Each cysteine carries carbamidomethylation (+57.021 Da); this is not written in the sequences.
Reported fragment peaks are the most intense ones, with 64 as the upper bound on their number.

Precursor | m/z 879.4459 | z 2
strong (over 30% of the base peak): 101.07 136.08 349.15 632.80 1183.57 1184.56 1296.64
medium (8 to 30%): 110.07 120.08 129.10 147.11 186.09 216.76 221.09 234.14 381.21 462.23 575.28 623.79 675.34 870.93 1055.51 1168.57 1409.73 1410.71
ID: YGQLIEINSHSLFSK and a sodium ion in place of a proton (+21.982 Da), position not fixed by the fragments
Confidence in the match: very likely
Alternatives: n/a
Species: Homo sapiens
Peaks accounted for: Imm-Q 101.07, Imm-H 110.07, Imm-F 120.08, y(1)-H2O+ 129.10, Imm-Y 136.08, y(1)+ 147.11, internal GQ 186.09, b(2)+ 221.09, y(2)+ 234.14, b(3)+ 349.15, y(3)+ 381.21, b(4)+ 462.23, b(11)-H2O++ 623.79, b(11)++ 632.80, precursor-NH3++ 870.93, y(10)+ 1183.57, y(11)+ 1296.64, y(12)+ 1409.73

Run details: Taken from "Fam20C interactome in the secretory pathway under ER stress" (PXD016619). Sample organism: Homo sapiens. The sample: strain: HepG2; material: cells; genotype: FLAG-tagged Fam20C overexpression; extract: anti-FLAG immunoprecipitation, in-gel digest. Protease for the digest: trypsin. Precursors were fragmented using HCD; instrument: Q Exactive.